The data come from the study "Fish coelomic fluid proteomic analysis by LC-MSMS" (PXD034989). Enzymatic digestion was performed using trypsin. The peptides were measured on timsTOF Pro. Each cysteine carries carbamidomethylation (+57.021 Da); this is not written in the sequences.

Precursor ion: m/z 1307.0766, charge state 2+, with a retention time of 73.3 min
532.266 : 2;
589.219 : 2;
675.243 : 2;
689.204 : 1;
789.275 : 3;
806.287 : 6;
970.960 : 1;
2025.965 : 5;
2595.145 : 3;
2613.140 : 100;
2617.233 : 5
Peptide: EDDEVSMPQYDTETQSLIDAAQK, low
Interpreted peaks:
y5: 532.266
y18: 2025.965
b6: 675.243
b7: 806.287
parent: 2613.140